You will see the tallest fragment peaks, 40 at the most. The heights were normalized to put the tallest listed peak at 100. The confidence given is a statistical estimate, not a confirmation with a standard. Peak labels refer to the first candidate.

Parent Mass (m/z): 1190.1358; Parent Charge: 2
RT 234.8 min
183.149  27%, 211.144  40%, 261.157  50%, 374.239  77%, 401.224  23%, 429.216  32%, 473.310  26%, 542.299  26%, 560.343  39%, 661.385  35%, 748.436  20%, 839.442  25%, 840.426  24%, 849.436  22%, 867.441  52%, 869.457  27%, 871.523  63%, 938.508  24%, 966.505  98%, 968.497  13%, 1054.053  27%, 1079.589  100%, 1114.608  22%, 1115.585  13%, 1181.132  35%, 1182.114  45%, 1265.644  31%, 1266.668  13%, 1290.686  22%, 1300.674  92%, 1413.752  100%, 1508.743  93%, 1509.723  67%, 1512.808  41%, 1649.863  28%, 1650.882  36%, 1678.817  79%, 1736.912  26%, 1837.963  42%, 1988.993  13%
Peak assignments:
183.149	internal PL-CO
211.144	internal PL
261.157	y2
374.239	y3
401.224	a4
429.216	b4
473.310	y4
542.299	b5
560.343	y5
661.385	y6
839.442	a8
849.436	b8-H2O
867.441	b8
871.523	y8
938.508	a9
966.505	b9
1079.589	b10
1114.608	y10
1181.132	parent-H2O^2
1265.644	b12
1300.674	y12
1413.752	y13
1508.743	b14
1512.808	y14
1736.912	y16
1837.963	y17
1988.993	b19-NH3
Peptide matches:
* MSPLITSHVIGENEPLTSVLNK 0.99
Theoretical neutral mass: 2378.2515 Da
Share of listed intensity explained: 75%
Bond coverage: 13 of 21
Source protein: Dedicator of cytokinesis protein 5 (DOCK5, Q9H7D0)
Neutral mass: 2378.257 Da
Order not fixed by the main ion series: M1-L4, S7-H8, G11-E12, N13-E14, P15-L16, N21-K22

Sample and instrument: Taxon: Homo sapiens. Sample details: material: peripheral blood mononuclear cell nuclear extract; treatment: none (nuclear proteome); extract: nuclear extract, FASP digest; method: label-free, SAX fractionation; fraction: SAX pH 8. Tandem mass spectra were obtained by HCD.